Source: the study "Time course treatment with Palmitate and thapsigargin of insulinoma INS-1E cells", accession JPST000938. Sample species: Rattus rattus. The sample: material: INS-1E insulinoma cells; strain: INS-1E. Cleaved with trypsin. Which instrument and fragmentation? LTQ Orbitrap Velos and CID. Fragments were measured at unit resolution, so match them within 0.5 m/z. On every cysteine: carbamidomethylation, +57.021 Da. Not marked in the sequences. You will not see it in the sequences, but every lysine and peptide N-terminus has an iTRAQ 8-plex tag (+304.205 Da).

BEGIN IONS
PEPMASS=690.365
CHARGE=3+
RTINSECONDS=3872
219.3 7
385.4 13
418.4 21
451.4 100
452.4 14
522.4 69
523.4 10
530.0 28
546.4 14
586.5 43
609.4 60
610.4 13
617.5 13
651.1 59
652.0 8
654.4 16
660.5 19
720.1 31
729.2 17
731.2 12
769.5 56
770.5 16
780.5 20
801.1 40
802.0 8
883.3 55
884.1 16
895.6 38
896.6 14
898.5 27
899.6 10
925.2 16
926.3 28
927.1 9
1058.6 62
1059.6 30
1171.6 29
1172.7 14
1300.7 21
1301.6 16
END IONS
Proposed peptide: IQAYDYLECSAK
Est. probability: 99%
Other contenders: none
Elemental formula: C78[13C]14H145N21[15N]2O28S; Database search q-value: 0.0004; Protein: Rho-related GTP-binding protein RhoB (Rhob, P62747); Position in protein: 151-162
Labelled peaks:
| m/z | ion |
|---|---|
| 451.4 | y1 |
| 522.4 | y2 |
| 609.4 | y3 |
| 769.5 | y4 |
| 385.4 | y4++ |
| 898.5 | y5 |
| 418.4 | b1 |
| 546.4 | b2 |
| 617.5 | b3 |
| 780.5 | b4 |
| 895.6 | b5 |
| 1058.6 | b6 |
| 530.0 | b6++ |
| 1171.6 | b7 |
| 586.5 | b7++ |
| 1300.7 | b8 |
| 651.1 | b8++ |
| 731.2 | b9++ |
| 801.1 | b11-H2O++ |
| 452.4 | y1 M+1 |
| 523.4 | y2 M+1 |
| 610.4 | y3 M+1 |
| 770.5 | y4 M+1 |
| 896.6 | b5 M+1 |
| 899.6 | y5 M+1 |
| 1059.6 | b6 M+1 |
| 1172.7 | b7 M+1 |
| 1301.6 | b8 M+1 |